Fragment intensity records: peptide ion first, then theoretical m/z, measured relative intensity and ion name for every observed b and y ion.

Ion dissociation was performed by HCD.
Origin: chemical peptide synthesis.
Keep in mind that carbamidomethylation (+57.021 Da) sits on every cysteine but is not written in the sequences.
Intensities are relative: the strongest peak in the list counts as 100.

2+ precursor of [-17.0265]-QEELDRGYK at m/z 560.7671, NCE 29
- {147.113, 69.0} = y(1)
- {241.082, 37.0} = b(2)
- {262.153, 13.0} = y(4)^2
- {310.176, 14.0} = y(2)
- {367.198, 18.0} = y(3)
- {370.124, 47.0} = b(3)
- {376.208, 37.0} = y(6)^2
- {440.730, 34.0} = y(7)^2
- {483.209, 10.0} = b(4)
- {505.251, 3.0} = y(8)^2
- {523.299, 71.0} = y(4)
- {598.235, 8.0} = b(5)
- {638.326, 59.0} = y(5)
- {751.410, 30.0} = y(6)
- {754.337, 15.0} = b(6)
- {811.358, 41.0} = b(7)
- {880.452, 14.0} = y(7)
- {974.421, 100.0} = b(8)

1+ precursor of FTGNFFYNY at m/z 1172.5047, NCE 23
- {249.123, 3.0} = b(2)
- {296.124, 17.0} = y(2)
- {420.188, 28.0} = b(4)
- {459.187, 16.0} = y(3)
- {567.256, 85.0} = b(5)
- {606.256, 38.0} = y(4)
- {714.325, 100.0} = b(6)
- {753.324, 22.0} = y(5)
- {867.367, 5.0} = y(6)
- {877.388, 74.0} = b(7)
- {924.389, 18.0} = y(7)
- {991.431, 54.0} = b(8)
- {1025.436, 4.0} = y(8)

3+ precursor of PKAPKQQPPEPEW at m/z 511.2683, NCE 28
- {205.097, 59.0} = y(1)
- {226.155, 17.0} = b(2)
- {297.192, 11.0} = b(3)
- {334.140, 2.0} = y(2)
- {389.732, 4.0} = b(7)^2
- {431.193, 19.0} = y(3)
- {438.259, 5.0} = b(8)^2
- {486.785, 4.0} = b(9)^2
- {551.306, 83.0} = b(10)^2
- {599.833, 9.0} = b(11)^2
- {664.354, 100.0} = b(12)^2
- {754.341, 4.0} = y(6)
- {778.457, 9.0} = b(7)
- {875.510, 2.0} = b(8)
- {1101.605, 4.0} = b(10)

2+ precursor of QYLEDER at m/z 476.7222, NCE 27
- {175.119, 17.0} = y(1)
- {292.129, 11.0} = b(2)
- {304.162, 99.0} = y(2)
- {331.161, 25.0} = y(5)^2
- {405.213, 4.0} = b(3)
- {412.693, 2.0} = y(6)^2
- {419.188, 58.0} = y(3)
- {548.231, 100.0} = y(4)
- {661.315, 94.0} = y(5)
- {824.378, 12.0} = y(6)

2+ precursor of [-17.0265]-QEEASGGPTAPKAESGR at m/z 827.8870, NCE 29
- {175.119, 3.0} = y(1)
- {232.140, 4.0} = y(2)
- {241.082, 10.0} = b(2)
- {319.172, 20.0} = y(3)
- {370.124, 26.0} = b(3)
- {408.222, 2.0} = y(8)^2
- {441.162, 24.0} = b(4)
- {448.215, 11.0} = y(4)
- {507.272, 31.0} = y(10)^2
- {519.252, 16.0} = y(5)
- {528.194, 11.0} = b(5)
- {535.783, 28.0} = y(11)^2
- {564.294, 29.0} = y(12)^2
- {585.215, 4.0} = b(6)
- {607.810, 33.0} = y(13)^2
- {642.237, 19.0} = b(7)
- {643.328, 20.0} = y(14)^2
- {647.347, 4.0} = y(6)
- {707.850, 7.0} = y(15)^2
- {744.400, 100.0} = y(7)
- {815.437, 20.0} = y(8)
- {840.337, 4.0} = b(9)
- {911.374, 2.0} = b(10)
- {916.485, 6.0} = y(9)
- {1013.537, 22.0} = y(10)
- {1070.559, 10.0} = y(11)
- {1127.580, 15.0} = y(12)
- {1207.559, 2.0} = b(13)
- {1214.612, 9.0} = y(13)
- {1336.602, 4.0} = b(14)

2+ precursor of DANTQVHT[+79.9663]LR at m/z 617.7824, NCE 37
- {175.119, 71.0} = y(1)
- {187.071, 79.0} = b(2)
- {288.203, 100.0} = y(2)
- {301.114, 33.0} = b(3)
- {402.162, 52.0} = b(4)
- {530.221, 17.0} = b(5)
- {606.276, 16.0} = y(4)
- {629.289, 32.0} = b(6)
- {705.344, 25.0} = y(5)